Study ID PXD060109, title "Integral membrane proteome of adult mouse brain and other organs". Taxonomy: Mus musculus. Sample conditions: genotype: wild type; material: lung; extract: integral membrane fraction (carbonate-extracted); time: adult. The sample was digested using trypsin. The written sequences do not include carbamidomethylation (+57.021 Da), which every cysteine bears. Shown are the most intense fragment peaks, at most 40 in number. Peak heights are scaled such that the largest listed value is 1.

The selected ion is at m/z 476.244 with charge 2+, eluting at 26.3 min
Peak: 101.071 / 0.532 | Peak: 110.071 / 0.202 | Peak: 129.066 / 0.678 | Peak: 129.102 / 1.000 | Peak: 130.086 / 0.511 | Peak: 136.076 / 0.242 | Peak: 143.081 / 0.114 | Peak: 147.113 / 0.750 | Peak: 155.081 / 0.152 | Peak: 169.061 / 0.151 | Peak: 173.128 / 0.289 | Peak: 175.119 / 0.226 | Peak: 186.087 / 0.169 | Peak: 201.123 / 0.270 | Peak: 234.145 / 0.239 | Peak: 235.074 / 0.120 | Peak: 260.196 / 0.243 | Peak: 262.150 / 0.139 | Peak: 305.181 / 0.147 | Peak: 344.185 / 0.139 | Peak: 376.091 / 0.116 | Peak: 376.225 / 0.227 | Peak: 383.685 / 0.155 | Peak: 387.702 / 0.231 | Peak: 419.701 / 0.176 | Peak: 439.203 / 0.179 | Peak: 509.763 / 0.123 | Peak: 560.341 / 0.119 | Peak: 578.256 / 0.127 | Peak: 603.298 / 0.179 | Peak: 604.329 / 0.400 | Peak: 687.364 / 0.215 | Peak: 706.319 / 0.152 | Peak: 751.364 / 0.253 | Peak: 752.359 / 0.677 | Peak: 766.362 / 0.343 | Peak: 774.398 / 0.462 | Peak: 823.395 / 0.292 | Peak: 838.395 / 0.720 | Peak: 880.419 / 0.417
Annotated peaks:
147.113,y1
234.145,y2
305.181,y3
604.329,y6
751.364,y7
838.395,y8
419.701,y8²⁺
201.123,b2
129.102,y1-H2O
130.086,y1-NH3
687.364,y7-CH4SO
774.398,y8-CH4SO
387.702,y8-CH4SO²⁺
173.128,a2
Best candidate: ISM(ox)EVAASK, probability 0.99
PTMs: oxidation on M3
Molecular formula: C39H70N10O15S
Bonds covered: 6 of 8
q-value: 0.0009
Taxon: Mus musculus
Neutral mass: 950.473 Da
Order not shown by the fragments: E4-A6